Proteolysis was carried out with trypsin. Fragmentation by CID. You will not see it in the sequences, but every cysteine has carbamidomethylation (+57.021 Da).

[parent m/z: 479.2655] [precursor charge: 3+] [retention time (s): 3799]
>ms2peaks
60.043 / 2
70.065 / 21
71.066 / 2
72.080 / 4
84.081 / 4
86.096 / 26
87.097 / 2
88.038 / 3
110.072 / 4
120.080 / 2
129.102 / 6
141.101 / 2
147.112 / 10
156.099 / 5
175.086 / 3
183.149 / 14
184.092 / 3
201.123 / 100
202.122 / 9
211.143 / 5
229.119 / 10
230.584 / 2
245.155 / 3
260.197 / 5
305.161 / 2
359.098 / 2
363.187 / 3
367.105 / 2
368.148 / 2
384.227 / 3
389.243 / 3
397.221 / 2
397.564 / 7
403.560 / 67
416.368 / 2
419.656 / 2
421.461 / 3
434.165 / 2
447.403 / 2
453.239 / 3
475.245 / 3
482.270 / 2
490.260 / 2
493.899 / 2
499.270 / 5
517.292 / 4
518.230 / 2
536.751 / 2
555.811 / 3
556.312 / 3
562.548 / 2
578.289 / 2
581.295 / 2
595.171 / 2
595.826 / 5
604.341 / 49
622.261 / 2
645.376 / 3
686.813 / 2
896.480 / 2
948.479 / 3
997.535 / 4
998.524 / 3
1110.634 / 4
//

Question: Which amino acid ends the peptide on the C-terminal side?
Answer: That is lysine (K).

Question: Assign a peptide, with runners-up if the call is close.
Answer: DIPLTEHIQELK (confident)

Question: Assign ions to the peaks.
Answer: 147.11 [y1 +K], 260.20 [y2 +L], 389.24 [y3 +E], 517.29 [y4 +Q], 384.23 [y6++ +HI], 896.48 [y7 +E], 997.54 [y8 +T], 499.27 [y8++], 1110.63 [y9 +L], 555.81 [y9++], 604.34 [y10++ +P], 229.12 [b2 +DI], 129.10 [y1-H2O], 490.26 [y8-H2O++], 595.83 [y10-NH3++], 88.04 [a1], 201.12 [a2], 183.15 [IP-CO internal], 211.14 [IP internal], 70.07 [immonium P], 84.08 [immonium K-NH3], 86.10 [immonium L/I], 110.07 [immonium H], 556.31 [y9++ iso1]

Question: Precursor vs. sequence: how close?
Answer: Calculated m/z 479.2646 implies an error of +2.0 ppm.